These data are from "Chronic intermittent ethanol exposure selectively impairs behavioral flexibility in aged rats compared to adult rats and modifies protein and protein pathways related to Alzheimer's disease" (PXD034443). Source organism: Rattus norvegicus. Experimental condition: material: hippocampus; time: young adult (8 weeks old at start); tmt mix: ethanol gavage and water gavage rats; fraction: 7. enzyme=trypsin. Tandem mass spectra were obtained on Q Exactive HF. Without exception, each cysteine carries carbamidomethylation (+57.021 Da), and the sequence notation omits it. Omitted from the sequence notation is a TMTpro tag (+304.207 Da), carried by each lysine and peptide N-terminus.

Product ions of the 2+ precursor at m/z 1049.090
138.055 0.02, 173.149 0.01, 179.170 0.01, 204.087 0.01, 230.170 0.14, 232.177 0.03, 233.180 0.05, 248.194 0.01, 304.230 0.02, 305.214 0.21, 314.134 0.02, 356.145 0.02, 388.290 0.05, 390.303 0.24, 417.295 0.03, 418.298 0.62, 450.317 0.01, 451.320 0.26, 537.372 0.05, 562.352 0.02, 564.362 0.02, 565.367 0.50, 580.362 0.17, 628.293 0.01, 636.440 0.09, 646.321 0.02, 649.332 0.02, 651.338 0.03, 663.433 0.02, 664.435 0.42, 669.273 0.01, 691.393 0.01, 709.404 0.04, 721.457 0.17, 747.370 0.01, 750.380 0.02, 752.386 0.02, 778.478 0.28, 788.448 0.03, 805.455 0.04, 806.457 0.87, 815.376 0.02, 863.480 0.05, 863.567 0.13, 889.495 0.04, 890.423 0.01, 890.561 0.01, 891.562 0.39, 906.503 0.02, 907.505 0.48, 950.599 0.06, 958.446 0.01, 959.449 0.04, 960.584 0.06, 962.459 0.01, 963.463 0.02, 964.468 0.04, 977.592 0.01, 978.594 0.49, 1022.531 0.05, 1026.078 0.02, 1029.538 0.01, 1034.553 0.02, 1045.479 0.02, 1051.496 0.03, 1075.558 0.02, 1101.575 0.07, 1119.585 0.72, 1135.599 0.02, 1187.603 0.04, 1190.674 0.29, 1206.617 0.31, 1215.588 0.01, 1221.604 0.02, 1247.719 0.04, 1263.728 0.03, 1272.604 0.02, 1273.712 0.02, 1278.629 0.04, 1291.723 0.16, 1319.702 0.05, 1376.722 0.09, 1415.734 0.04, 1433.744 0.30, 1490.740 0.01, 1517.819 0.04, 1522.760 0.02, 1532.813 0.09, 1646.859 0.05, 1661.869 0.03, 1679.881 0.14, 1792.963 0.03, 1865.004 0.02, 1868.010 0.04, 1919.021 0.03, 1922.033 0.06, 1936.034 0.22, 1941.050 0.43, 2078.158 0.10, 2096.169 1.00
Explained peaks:
y(1) 451.320
y(2) 580.362
y(3) 709.404
y(4) 806.457
y(5) 907.505
y(6) 1022.531
y(7) 1119.585
y(8) 1206.617
y(9) 1319.702
y(10) 1376.722
y(11) 1433.744
y(12) 1532.813
y(13) 1679.881
b(1) 418.298
b(2) 565.367
b(3) 664.435
b(4) 721.457
b(5) 778.478
b(6) 891.562
b(7) 978.594
b(9) 1190.674
b(10) 1291.723
b(12) 1517.819
b(13) 1646.859
y(2)-H2O 562.352
y(3)-H2O 691.393
y(4)-H2O 788.448
y(5)-H2O 889.495
y(7)-H2O 1101.575
y(11)-H2O 1415.734
y(13)-H2O 1661.869
b(7)-H2O 960.584
b(10)-H2O 1273.712
a(1) 390.303
a(2) 537.372
a(3) 636.440
a(6) 863.567
a(7) 950.599
a(10) 1263.728
PDT internal 314.134
PEE internal 356.145
PDTPEE internal 669.273
whole tag 305.214
Suggested sequence: IFVGGLSPDTPEEK
Conf.: very high
Formula: C83[13C]14H155N17[15N]4O29
Calculated monoisotopic mass: 2096.1651 Da
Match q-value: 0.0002
Measured neutral mass: 2096.165 Da
Residues whose order the peaks leave open: none